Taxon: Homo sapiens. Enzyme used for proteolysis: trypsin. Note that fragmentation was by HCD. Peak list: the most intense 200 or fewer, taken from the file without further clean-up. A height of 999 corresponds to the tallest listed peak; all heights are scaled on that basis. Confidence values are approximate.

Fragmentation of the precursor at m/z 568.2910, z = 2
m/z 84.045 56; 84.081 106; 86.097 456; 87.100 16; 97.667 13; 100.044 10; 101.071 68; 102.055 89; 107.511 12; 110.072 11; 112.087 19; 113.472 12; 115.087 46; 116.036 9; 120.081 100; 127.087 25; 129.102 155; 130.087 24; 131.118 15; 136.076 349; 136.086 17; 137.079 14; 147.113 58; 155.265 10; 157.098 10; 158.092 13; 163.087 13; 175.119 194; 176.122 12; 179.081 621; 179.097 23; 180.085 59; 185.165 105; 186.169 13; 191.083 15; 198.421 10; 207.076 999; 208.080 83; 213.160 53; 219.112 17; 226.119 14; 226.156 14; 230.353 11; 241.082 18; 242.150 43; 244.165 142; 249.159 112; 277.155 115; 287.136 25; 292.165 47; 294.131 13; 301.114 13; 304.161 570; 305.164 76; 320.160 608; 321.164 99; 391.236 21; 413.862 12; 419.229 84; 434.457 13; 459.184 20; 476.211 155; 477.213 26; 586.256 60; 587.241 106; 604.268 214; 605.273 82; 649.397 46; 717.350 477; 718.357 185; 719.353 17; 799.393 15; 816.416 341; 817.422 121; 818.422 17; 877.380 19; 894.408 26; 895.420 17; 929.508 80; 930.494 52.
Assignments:
175.119 → y1+ +R
304.161 → y2+ +E
476.211 → y4+ +GD
604.268 → y5+ +Q
717.350 → y6+ +I
816.416 → y7+ +V
929.508 → y8+ +L
207.076 → b1+ +[+43.0058]-Y
320.160 → b2+ +L
419.229 → b3+ +V
158.092 → y1-NH3+
287.136 → y2-NH3+
459.184 → y4-NH3+
586.256 → y5-H2O+
587.241 → y5-NH3+
799.393 → y7-NH3+
179.081 → a1+
292.165 → a2+
391.236 → a3+
185.165 → internal-LV-CO
213.160 → internal-LV
242.150 → internal-IQ
301.114 → internal-QGD
84.045 → immonium E-H2O
86.097 → immonium L/I
101.071 → immonium Q
102.055 → immonium E
112.087 → immonium R-NH3
136.076 → immonium Y
87.100 → immonium L/I 13C
137.079 → immonium Y 13C
176.122 → y1+ 13C
180.085 → a1+ 13C
186.169 → internal-LV-CO 13C
208.080 → b1+ 13C
305.164 → y2+ 13C
321.164 → b2+ 13C
477.213 → y4+ 13C
605.273 → y5+ 13C
718.357 → y6+ 13C
817.422 → y7+ 13C
818.422 → y7+ 13C2
Possible sequences:
#1 [+43.0058]-YLVIQGDER - 99%
Formula: C49H78N14O17
Calculated mass: 1134.5669 Da
Intensity explained: 83%
Bond coverage: 7 of 8
Protein's organism: Homo sapiens
Order taken from the database: G6-D7